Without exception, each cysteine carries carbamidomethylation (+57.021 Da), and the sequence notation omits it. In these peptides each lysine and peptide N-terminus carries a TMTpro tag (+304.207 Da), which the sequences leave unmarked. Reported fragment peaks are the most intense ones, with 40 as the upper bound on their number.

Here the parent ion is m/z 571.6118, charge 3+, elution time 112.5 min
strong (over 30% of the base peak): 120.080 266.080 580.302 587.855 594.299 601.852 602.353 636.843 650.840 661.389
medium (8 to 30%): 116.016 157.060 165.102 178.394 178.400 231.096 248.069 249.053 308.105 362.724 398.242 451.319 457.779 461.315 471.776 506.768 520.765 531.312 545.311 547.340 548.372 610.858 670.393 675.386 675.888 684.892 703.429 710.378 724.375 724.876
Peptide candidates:
- RPPS[+79.9663]AFFLFCS (confidence 99%)
Modifications: phosphorylation on S4 | Elemental formula: C71[13C]7H115N16[15N]2O21PS | Calculated monoisotopic mass: 1711.8118 Da | Precursor mass error: +1.0 ppm | Explained intensity: 60% | Bonds covered: 5 of 10 | Measured neutral mass: 1711.814 Da | Residues whose order the peaks leave open: P2-F6, C10-S11
Fragment annotation:
266.080 → y2
461.315 → b1
520.765 → b6++
594.299 → b7++
650.840 → b8++
724.375 → b9++
248.069 → y2-H2O
362.724 → b4-H3PO4++
398.242 → b5-H3PO4++
471.776 → b6-H3PO4++
545.311 → b7-H3PO4++
601.852 → b8-H3PO4++
675.386 → b9-H3PO4++
308.105 → int(FC)
120.080 → immonium F
602.353 → b8-H3PO4++ 13C
675.888 → b9-H3PO4++ 13C
724.876 → b9++ 13C

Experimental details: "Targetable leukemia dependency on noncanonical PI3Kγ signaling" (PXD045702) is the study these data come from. The biological material was derived from Homo sapiens. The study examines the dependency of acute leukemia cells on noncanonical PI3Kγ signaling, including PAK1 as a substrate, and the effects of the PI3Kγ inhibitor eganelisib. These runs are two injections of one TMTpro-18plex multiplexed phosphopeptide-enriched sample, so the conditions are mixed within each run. Sample details: extract: phosphopeptide enrichment (Fe-NTA). Digestion protease: trypsin. Precursors were fragmented using HCD; instrument: Orbitrap Fusion Lumos.